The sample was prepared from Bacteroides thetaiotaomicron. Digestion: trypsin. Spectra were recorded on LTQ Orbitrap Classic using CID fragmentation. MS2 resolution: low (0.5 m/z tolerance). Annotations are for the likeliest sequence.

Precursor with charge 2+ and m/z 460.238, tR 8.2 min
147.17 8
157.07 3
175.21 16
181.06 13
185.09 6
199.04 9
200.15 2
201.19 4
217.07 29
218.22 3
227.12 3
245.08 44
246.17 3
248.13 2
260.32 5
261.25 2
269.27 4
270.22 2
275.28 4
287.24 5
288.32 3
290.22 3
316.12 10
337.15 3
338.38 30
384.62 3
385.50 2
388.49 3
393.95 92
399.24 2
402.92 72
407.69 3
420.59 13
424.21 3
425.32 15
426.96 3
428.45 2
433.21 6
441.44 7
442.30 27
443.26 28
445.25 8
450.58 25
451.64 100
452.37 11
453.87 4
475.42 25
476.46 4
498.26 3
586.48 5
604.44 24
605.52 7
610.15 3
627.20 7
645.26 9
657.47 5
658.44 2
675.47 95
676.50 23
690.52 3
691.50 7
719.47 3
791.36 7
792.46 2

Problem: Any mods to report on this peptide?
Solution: Nope.

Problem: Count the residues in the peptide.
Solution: Its length is 8 residues.

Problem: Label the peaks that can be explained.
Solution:
- y1, 147.17
- y2, 275.28
- y3, 388.49
- y4, 475.42
- y5, 604.44
- y6, 675.47
- y6++, 338.38
- y7++, 402.92
- b2, 245.08
- b3, 316.12
- b4, 445.25
- b6, 645.26
- y5-H2O, 586.48
- y6-H2O, 657.47
- y7-H2O++, 393.95
- b2-H2O, 227.12
- a2, 217.07
- p-H2O++, 451.64
- y4 13C, 476.46
- y5 13C, 605.52
- y6 13C, 676.50

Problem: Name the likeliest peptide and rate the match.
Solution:
- DEAESLKK, 0.99